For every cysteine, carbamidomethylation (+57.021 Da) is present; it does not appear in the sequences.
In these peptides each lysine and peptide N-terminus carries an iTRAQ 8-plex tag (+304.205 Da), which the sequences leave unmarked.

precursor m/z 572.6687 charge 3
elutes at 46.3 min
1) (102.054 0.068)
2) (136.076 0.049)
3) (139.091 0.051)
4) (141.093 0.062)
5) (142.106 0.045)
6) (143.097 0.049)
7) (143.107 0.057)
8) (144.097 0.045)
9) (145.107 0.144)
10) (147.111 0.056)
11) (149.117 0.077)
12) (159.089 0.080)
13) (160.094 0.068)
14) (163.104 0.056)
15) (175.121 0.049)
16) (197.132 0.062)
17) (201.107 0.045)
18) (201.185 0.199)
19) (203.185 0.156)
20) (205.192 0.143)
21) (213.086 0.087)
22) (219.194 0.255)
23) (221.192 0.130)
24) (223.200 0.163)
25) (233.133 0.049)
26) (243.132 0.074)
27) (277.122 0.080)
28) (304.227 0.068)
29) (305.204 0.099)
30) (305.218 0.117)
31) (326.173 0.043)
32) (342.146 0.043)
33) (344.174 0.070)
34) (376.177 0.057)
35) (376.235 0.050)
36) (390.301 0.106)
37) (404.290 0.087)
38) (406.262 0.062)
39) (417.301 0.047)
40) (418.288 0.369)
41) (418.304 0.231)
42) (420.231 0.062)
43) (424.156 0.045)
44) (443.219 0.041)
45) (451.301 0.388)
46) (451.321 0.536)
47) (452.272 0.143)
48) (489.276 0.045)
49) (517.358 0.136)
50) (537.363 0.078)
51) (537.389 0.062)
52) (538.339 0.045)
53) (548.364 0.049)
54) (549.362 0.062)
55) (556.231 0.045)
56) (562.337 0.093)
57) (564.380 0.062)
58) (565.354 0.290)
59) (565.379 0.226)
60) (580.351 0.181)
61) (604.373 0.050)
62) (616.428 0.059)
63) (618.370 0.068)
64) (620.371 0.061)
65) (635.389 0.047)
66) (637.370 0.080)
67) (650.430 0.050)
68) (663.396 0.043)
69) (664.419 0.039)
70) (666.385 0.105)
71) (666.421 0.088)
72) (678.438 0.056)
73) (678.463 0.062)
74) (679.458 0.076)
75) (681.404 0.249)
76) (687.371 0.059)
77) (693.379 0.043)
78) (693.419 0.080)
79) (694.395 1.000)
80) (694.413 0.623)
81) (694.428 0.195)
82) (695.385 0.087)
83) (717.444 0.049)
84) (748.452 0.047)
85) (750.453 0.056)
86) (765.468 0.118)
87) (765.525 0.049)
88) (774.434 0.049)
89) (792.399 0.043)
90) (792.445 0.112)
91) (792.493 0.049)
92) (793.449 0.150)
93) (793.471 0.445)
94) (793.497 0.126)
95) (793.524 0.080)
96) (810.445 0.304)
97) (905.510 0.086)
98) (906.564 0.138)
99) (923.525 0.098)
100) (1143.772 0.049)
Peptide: LFEVIETEK - 99%
Modified residues: only the fixed ones; Chemical formula: C65[13C]14H130N16[15N]2O23; Calculated mass: 1714.9967 Da; Error: -7.2 ppm; Matched intensity: 32%; Cleavages seen: 8 of 8
Peak labels:
* 102.054 = immonium E
* 390.301 = a1+
* 418.304 = b1+
* 451.321 = y1+
* 537.363 = a2+
* 562.337 = y2-H2O+
* 565.354 = b2+
* 580.351 = y2+
* 663.396 = y3-H2O+
* 666.421 = a3+
* 681.404 = y3+
* 694.413 = b3+
* 792.445 = y4-H2O+
* 793.471 = b4+
* 810.445 = y4+
* 905.510 = y5-H2O+
* 906.564 = b5+
* 923.525 = y5+

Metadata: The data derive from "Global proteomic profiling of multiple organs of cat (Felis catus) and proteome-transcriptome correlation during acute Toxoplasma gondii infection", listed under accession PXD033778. The sample analysed here came from Felis catus. Recorded for this sample: time: 7 days post-infection. The proteins had been digested by trypsin. Analysis was carried out on TripleTOF 5600.